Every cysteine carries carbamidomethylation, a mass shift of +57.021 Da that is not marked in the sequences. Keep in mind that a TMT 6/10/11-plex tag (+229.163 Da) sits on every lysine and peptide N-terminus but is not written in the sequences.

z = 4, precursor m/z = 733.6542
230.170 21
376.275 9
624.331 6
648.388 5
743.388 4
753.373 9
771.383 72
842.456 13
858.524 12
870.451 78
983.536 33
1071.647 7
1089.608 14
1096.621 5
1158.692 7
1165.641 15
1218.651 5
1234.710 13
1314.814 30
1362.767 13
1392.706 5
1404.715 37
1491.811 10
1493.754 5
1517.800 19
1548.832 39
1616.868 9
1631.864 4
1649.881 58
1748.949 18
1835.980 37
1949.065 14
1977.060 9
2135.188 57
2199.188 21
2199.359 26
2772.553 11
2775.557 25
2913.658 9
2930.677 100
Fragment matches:
376.28: y1 +K
648.39: y4 +SGQ
858.52: y6 +PI
1071.65: y8 +GR
1234.71: y9 +Y
1362.77: y10 +Q
1491.81: y11 +E
1548.83: y12 +G
1649.88: y13 +T
1748.95: y14 +V
1835.98: y15 +S
1949.07: y16 +L
771.38: b5
870.45: b6 +V
983.54: b7 +L
1096.62: b8 +L
1631.86: y13-H2O
624.33: b4-H2O
753.37: b5-H2O
1165.64: b9-H2O
743.39: a5
842.46: a6
230.17: whole tag
Sequence: HSSTEVLLSVTGEQYGRPISGQK, almost certain
Intensity explained: 56%
Bond coverage: 14 of 22
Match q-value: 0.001
Protein match: Stromal cell-derived factor 2 (SDF2, Q99470)
Residues: 152-174
Order not shown by the fragments: H1-E5, G16-R17, P18-I19, S20-Q22

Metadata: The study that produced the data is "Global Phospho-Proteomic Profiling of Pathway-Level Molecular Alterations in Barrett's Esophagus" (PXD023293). The material is from Homo sapiens. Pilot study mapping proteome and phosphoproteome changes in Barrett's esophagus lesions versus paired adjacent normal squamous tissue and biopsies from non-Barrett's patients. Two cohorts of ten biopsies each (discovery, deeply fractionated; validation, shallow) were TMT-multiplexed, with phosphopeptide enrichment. For digestion, trypsin was used. Data were collected on Q Exactive HF-X. Charge deconvolution was applied to those fragments whose charge was readable.